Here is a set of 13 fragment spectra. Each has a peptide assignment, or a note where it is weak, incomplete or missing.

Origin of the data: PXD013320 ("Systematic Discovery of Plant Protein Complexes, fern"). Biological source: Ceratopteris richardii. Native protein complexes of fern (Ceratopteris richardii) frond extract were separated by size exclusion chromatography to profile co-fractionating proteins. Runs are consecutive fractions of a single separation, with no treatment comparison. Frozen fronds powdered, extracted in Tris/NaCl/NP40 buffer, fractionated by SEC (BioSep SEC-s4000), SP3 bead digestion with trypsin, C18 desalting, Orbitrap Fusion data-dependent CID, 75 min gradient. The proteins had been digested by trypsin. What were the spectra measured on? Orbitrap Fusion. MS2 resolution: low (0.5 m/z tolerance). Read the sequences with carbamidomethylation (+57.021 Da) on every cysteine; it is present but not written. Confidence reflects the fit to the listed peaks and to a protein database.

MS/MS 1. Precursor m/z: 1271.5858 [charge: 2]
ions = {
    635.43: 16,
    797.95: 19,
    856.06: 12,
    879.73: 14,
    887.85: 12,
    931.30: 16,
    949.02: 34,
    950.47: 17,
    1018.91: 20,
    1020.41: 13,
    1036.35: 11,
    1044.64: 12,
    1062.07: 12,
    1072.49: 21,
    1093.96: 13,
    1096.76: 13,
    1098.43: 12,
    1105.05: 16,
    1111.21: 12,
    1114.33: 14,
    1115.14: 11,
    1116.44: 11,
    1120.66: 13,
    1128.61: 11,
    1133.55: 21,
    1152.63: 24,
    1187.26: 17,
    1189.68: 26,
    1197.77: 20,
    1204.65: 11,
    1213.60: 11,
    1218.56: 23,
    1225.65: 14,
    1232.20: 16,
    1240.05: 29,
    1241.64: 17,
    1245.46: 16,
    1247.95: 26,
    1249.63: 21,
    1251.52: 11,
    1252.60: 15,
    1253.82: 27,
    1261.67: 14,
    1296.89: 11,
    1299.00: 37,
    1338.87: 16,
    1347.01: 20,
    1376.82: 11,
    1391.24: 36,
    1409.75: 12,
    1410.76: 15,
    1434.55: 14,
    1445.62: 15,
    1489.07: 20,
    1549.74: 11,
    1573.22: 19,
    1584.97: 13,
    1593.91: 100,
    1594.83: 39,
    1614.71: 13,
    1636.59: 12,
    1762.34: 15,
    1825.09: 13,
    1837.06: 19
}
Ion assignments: 635.43 is y5, 1152.63 is y10, 1338.87 is y12 +GE, 1409.75 is y13 +A, 1593.91 is y15 +PS, 1837.06 is y17 +QD, 1133.55 is b10, 1204.65 is b11 +A, 1261.67 is b12 +G, 1116.44 is b10-NH3, 949.02 is y8 or b8
Peptide candidates:
#1 FGAWDEQDPSAGEGFTVIFNQAR 90%
Neutral mass: 2541.157 Da

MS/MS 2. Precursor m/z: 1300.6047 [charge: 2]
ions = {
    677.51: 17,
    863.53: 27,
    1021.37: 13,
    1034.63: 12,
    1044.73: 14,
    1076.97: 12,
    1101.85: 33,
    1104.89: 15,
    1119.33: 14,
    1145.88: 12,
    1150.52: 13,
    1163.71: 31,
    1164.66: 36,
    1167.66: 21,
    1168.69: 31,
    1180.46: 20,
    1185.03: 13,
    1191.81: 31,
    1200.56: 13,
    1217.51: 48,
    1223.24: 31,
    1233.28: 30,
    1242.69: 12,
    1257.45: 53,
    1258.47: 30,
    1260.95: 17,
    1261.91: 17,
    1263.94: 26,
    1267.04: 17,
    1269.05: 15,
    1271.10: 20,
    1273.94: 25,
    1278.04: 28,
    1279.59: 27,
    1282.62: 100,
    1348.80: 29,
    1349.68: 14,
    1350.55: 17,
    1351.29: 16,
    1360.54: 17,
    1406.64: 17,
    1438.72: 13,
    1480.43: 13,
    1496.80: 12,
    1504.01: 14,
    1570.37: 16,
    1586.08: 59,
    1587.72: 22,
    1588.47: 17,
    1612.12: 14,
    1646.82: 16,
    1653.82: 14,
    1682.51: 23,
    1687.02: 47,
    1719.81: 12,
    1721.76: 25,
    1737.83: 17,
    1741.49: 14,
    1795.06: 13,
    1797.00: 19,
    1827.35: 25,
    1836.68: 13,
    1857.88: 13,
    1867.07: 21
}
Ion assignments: 677.51 is y5, 863.53 is y7 +SV, 1104.89 is y9 +QI, 1191.81 is y10 +S, 1867.07 is y16, 1496.80 is b14, 1737.83 is b16 +QI, 1719.81 is b16-H2O
Peptide candidates:
#1 AFLESGEDDSDDQSQISVFEILR 60%
Neutral mass: 2599.195 Da

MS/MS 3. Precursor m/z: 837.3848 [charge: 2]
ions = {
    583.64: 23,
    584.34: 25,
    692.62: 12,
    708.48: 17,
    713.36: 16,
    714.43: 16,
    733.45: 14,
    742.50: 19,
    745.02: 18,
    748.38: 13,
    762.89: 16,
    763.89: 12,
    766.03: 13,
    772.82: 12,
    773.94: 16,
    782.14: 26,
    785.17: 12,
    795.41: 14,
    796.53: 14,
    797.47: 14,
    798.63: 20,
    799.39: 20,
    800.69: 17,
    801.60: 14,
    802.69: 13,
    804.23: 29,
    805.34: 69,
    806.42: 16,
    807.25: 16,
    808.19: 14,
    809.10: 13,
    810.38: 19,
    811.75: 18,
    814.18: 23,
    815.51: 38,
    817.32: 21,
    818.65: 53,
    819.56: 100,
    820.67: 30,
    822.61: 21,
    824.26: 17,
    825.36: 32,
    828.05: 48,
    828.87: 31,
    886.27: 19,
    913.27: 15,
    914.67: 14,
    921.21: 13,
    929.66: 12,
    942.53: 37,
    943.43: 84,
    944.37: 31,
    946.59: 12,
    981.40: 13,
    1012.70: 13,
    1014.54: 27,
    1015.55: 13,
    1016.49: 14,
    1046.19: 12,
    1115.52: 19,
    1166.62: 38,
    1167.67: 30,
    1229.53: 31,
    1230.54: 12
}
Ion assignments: 799.39 is y7, 886.27 is y8 +S, 943.43 is y9 +G, 1014.54 is y10 +A, 1115.52 is y11 +T, 1229.53 is y12 +N, 713.36 is b7-H2O, 714.43 is b7-NH3, 944.37 is y9 iso1, 1015.55 is y10 iso1, 1230.54 is y12 iso1
Peptide candidates:
#1 MSILNTAGSGMFSSDR 90%
Neutral mass: 1672.755 Da

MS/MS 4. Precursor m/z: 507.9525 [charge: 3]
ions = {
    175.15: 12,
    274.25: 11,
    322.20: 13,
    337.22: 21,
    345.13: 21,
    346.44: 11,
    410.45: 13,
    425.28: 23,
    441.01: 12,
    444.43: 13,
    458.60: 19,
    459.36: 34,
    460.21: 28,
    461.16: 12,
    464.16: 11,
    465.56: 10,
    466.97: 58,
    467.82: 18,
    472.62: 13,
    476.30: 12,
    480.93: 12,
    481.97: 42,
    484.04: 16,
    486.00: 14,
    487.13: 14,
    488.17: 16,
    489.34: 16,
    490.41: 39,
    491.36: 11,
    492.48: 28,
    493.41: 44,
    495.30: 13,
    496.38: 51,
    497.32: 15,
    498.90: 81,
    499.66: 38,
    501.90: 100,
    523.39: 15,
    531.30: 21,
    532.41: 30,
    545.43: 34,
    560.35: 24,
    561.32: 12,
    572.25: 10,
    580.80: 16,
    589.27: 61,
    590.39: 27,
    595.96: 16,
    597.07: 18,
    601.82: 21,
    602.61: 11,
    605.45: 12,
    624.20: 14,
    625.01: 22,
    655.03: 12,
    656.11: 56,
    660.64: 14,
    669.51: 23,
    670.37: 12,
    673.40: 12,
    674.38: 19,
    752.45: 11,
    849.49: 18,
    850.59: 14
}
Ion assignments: 175.15 is y1 +R, 274.25 is y2 +V, 345.13 is y3 +A, 459.36 is y4 +N, 560.35 is y5 +T, 673.40 is y6 +L, 337.22 is y6 2+, 605.45 is y10 2+, 669.51 is y11 2+ +K, 849.49 is b7, 425.28 is b7 2+, 481.97 is b8 2+ +L, 532.41 is b9 2+ +T, 589.27 is b10 2+ +N, 625.01 is b11 2+ +A, 674.38 is b12 2+ +V, 501.90 is precursor-H2O 3+
Peptide candidates:
#1 ALKPYFELTNAVR 99%
Neutral mass: 1520.836 Da

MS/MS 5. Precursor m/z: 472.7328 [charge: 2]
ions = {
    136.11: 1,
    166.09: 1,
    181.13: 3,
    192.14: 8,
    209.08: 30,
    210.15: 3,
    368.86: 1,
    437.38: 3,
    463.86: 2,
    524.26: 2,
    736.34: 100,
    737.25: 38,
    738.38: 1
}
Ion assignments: 524.26 is y4, 736.34 is y6 +PD, 209.08 is b2 +AH, 192.14 is b2-NH3, 181.13 is a2, 136.11 is imm. Y, 737.25 is y6 iso1
Peptide candidates:
#1 AHPDSYVR 90%
Neutral mass: 943.451 Da

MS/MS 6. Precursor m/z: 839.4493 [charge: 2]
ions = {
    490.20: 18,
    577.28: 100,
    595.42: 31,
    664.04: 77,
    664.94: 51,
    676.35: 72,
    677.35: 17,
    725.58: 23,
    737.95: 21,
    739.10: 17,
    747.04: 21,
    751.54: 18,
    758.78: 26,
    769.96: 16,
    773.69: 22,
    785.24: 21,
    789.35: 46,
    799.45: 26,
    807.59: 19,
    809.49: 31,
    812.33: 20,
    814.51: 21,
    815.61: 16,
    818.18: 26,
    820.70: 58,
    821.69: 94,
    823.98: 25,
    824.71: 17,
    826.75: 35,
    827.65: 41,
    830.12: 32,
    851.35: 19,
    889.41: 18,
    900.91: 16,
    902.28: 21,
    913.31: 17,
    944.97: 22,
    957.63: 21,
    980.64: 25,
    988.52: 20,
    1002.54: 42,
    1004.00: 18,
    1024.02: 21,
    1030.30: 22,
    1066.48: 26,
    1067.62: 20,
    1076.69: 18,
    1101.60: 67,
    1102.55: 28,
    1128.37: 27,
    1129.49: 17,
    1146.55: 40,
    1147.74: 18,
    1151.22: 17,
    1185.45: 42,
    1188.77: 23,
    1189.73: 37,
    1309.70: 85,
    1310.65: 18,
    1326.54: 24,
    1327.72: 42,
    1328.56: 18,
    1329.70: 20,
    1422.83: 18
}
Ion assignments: 490.20 is y4, 577.28 is y5 +S, 676.35 is y6 +V, 789.35 is y7 +L, 1146.55 is y10 +DEL, 1309.70 is y11 +Y, 1422.83 is y12 +L, 889.41 is b8, 1002.54 is b9 +L, 1101.60 is b10 +V, 1188.77 is b11 +S, 830.12 is precursor-H2O 2+, 677.35 is y6 iso1, 1102.55 is b10 iso1, 1147.74 is y10 iso1, 1310.65 is y11 iso1
Peptide candidates:
#1 IAALYDELLVSDDLK 99%
Neutral mass: 1676.884 Da

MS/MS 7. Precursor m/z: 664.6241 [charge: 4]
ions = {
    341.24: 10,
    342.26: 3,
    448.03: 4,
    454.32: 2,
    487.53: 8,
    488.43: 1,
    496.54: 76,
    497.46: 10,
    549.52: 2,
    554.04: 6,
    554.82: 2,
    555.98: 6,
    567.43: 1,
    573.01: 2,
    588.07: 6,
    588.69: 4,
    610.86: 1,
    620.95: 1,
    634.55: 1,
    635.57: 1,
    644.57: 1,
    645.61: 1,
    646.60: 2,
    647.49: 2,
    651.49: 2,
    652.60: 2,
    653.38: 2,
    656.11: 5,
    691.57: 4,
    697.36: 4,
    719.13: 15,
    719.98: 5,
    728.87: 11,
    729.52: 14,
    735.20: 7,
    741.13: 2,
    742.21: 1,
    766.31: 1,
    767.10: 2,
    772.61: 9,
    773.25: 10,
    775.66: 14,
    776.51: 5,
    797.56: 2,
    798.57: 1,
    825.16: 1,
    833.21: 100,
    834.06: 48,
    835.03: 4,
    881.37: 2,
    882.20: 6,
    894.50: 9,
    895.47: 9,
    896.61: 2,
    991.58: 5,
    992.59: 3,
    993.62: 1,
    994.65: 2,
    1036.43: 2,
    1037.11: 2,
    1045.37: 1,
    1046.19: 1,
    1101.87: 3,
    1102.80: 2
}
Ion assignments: 341.24 is y3 +PPK, 454.32 is y4 +L, 894.50 is y8, 991.58 is y9 +P, 496.54 is y9 2+, 554.04 is y10 2+ +D, 719.13 is b13 2+, 775.66 is b14 2+ +L, 833.21 is b15 2+ +D, 1101.87 is b20 2+, 772.61 is b21 3+ +L, 992.59 is y9 iso1
Peptide candidates:
#1 AIEKPIYNHVTGLLDPPETILPPK 90%
Neutral mass: 2654.467 Da

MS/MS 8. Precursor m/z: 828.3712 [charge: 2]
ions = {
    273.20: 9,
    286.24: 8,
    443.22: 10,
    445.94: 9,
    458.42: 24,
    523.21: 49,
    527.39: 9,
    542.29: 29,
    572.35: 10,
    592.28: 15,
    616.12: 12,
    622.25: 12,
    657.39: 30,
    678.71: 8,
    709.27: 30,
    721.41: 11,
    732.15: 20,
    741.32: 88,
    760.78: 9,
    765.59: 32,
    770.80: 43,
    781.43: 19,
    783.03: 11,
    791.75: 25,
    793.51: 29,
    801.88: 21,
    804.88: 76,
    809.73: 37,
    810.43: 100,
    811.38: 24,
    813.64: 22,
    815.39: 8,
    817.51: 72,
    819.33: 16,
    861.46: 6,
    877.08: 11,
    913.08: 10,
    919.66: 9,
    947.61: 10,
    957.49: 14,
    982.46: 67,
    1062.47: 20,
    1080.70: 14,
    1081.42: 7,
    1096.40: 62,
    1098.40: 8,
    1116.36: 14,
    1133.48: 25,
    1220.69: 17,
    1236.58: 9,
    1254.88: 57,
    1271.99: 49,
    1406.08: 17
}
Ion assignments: 523.21 is y5, 622.25 is y6 +V, 709.27 is y7 +S, 982.46 is y10 +EGS, 1096.40 is y11 +N, 741.32 is y15 2+, 1133.48 is b12, 1236.58 is y13-H2O, 542.29 is b6-H2O, 657.39 is b7-NH3, 1116.36 is b12-NH3, 819.33 is precursor-H2O 2+
Peptide candidates:
#1 SSQVSANEGSSVSSDSK 99%
Neutral mass: 1654.728 Da

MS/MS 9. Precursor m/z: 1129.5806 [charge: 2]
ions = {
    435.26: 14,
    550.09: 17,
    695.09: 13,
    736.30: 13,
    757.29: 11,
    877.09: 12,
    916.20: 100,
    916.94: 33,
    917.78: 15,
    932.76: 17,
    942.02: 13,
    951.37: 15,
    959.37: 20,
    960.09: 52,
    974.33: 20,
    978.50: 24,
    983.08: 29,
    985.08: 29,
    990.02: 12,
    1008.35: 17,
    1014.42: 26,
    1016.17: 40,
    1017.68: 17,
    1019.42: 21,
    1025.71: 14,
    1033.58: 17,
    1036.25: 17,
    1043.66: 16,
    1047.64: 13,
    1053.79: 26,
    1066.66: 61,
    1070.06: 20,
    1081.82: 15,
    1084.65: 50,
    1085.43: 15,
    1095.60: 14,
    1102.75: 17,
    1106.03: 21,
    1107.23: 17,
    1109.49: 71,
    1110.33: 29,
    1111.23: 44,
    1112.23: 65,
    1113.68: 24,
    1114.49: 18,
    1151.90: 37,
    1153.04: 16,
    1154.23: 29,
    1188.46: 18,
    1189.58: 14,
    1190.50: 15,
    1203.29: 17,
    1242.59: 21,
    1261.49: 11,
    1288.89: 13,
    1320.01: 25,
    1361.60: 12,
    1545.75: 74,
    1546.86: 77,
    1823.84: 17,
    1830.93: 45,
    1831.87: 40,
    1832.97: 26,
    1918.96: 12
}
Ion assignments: 435.26 is y3 +PYR, 550.09 is y4 +D, 1188.46 is y9, 1545.75 is y12 +PLF, 1830.93 is y15 +PST, 916.20 is y15 2+, 959.37 is y16 2+ +S, 1016.17 is y17 2+ +L, 1823.84 is b16, 1189.58 is y9 iso1, 1546.86 is y12 iso1, 1831.87 is y15 iso1
Peptide candidates:
#1 NLLSPSTPLFFNTLYDPYR 90%
Neutral mass: 2257.147 Da

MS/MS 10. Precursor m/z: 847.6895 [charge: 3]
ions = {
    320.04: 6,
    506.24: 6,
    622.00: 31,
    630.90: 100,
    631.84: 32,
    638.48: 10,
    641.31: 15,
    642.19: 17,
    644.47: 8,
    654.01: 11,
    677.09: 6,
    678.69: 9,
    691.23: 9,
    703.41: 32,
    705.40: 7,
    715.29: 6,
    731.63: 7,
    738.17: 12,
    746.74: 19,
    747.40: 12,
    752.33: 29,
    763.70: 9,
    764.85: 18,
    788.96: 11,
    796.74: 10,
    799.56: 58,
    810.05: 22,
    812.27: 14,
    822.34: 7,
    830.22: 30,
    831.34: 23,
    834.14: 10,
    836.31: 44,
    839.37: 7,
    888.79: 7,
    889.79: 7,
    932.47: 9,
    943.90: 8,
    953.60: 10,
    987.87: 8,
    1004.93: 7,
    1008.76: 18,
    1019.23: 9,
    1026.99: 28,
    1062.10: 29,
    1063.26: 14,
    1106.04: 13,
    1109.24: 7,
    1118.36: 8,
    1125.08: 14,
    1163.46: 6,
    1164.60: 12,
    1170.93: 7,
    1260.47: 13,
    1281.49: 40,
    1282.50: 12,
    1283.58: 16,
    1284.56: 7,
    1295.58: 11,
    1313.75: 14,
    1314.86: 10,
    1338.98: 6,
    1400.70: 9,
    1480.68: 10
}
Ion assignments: 677.09 is y7, 1163.46 is y12, 1260.47 is y13 +P, 630.90 is y13 2+, 888.79 is y17 2+, 1062.10 is y20 2+ +AM(ox)E, 1281.49 is b11, 641.31 is b11 2+, 788.96 is b14 2+ +PPT, 1019.23 is b19 2+, 747.40 is y8-NH3, 622.00 is y13-H2O 2+, 943.90 is y18-H2O 2+, 839.37 is a8, 738.17 is b13 2+ or a7, 1282.50 is b11 iso1
Peptide candidates:
#1 DSESAM(ox)ETEREPPTNSSGDADTAK 90%
Neutral mass: 2540.047 Da

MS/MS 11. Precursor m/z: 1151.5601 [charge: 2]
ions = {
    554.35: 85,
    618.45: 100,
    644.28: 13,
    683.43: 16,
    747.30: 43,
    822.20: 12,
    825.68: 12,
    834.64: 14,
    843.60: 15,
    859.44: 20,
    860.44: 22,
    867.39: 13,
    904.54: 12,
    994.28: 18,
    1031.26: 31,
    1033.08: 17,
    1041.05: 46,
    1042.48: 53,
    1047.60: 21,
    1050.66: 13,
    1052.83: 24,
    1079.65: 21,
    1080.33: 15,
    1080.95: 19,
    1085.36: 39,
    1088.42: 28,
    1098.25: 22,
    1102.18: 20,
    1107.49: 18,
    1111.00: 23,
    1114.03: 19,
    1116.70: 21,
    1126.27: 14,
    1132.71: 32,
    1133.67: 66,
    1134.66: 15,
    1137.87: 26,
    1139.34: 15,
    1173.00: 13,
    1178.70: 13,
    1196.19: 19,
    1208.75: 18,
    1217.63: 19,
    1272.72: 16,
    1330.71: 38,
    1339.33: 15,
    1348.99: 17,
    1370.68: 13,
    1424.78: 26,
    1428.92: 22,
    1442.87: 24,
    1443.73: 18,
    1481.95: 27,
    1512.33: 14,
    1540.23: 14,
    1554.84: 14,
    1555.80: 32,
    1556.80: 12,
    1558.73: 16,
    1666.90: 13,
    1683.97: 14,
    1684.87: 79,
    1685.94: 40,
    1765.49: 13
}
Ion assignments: 618.45 is y5, 747.30 is y6 +E, 860.44 is y7 +L, 1088.42 is y9 +DI, 1217.63 is y10 +E, 1330.71 is y11 +I, 1558.73 is y13 +DI, 859.44 is b8, 1085.36 is b10 +II, 1442.87 is b13 +EDI, 1555.80 is b14 +L, 1684.87 is b15 +E, 1424.78 is b13-H2O, 1666.90 is b15-H2O, 1556.80 is b14 iso1, 1685.94 is b15 iso1
Peptide candidates:
#1 IDAIDESDIIEDILEPAM(ox)QR 90%
Neutral mass: 2301.106 Da

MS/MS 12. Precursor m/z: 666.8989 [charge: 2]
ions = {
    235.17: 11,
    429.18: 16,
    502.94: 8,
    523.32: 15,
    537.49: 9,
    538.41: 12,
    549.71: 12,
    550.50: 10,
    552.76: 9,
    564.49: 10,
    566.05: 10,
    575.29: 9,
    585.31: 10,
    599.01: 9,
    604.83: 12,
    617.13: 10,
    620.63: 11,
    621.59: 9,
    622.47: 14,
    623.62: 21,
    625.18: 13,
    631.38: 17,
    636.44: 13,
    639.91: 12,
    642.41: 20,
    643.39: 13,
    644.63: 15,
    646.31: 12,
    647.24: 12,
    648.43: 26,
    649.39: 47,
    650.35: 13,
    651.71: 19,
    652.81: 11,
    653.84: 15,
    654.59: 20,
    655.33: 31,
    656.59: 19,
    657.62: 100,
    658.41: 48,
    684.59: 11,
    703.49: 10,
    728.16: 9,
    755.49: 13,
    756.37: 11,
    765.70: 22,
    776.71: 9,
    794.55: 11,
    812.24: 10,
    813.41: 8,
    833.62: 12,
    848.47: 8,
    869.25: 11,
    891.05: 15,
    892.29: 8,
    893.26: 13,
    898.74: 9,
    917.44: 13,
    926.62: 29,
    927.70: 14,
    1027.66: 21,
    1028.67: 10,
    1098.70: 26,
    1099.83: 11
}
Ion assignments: 642.41 is y6, 755.49 is y7 +I, 926.62 is y9 +GN, 1027.66 is y10 +T, 1098.70 is y11 +A, 235.17 is b2 +YA, 917.44 is b9, 657.62 is precursor-H2O 2+, 927.70 is y9 iso1, 1028.67 is y10 iso1, 1099.83 is y11 iso1
Peptide candidates:
#1 YAATGNIIIAVVK 99%
Neutral mass: 1331.783 Da

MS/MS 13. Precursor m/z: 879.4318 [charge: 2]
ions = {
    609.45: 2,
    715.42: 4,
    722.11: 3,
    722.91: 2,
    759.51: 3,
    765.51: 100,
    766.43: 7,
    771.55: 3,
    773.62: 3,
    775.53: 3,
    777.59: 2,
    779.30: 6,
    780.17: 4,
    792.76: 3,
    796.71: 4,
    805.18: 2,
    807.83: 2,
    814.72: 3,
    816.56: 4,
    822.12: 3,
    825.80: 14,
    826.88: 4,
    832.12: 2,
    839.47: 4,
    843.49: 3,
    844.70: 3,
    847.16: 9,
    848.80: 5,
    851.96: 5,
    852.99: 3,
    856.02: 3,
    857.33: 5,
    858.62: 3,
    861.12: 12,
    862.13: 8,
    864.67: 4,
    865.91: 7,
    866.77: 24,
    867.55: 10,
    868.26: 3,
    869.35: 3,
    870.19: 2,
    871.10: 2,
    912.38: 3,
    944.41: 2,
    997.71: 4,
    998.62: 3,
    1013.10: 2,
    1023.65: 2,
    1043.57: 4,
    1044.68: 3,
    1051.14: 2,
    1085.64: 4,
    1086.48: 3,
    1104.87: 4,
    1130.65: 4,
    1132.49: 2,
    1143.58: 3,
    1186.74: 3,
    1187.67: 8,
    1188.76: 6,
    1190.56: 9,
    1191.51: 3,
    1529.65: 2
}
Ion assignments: 609.45 is y5, 765.51 is y7 +GV, 1043.57 is y9 +MF, 1190.56 is y10 +F, 1529.65 is y14, 715.42 is b7, 1132.49 is b11-NH3, 766.43 is y7 iso1, 1044.68 is y9 iso1, 1191.51 is y10 iso1
Peptide candidates:
#1 EVPGNAFMFGVYEAVK 90%
Neutral mass: 1756.849 Da